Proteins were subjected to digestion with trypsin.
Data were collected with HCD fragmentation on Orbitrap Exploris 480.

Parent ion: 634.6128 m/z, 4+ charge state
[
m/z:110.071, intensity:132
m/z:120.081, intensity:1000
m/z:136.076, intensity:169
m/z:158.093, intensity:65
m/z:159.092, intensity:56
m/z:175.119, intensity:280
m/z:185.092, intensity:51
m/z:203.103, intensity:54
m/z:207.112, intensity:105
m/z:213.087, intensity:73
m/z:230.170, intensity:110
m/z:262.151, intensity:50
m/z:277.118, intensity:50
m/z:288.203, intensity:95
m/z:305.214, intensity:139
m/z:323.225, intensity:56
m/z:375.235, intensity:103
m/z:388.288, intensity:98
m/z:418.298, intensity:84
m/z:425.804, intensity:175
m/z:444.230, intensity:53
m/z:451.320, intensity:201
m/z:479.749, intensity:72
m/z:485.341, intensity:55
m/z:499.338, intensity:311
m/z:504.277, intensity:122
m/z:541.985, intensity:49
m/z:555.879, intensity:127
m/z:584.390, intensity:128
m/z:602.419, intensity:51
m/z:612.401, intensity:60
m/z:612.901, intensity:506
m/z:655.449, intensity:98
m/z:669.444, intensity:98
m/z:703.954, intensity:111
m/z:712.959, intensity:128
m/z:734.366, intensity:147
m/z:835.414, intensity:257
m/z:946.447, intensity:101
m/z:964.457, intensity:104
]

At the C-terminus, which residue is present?
Residue: arginine (R).

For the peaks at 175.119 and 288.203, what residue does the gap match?
The gap comes to 113.084. The residue that fits is leucine or isoleucine (L/I), residue mass 113.084.

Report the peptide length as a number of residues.
It has 17 residues.

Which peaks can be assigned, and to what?
175.119 y1; 288.203 y2; 375.235 y3; 504.277 y4; 734.366 y6; 835.414 y7; 964.457 y8; 425.804 b2++; 499.338 b3++; 555.879 b4++; 584.390 b5++; 612.901 b6++; 669.444 b7++; 712.959 b8++; 158.093 y1-NH3; 946.447 y8-H2O; 703.954 b8-H2O++; 185.092 internal TT-H2O; 203.103 internal TT; 277.118 internal FE; 120.081 immonium F; 305.214 tag ion

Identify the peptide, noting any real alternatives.
[TMTpro]-K[TMTpro]LFIGGLSFETTEESLR
Estimated confidence: firm

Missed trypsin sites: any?
The missed-cleavage count is 1, with no cut after K1.

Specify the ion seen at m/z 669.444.
m/z 669.444 = b7++; the first 7 residues (KLFIGGL), charge 2+.

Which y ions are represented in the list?
y1, y2, y3, y4, y6, y7 and y8.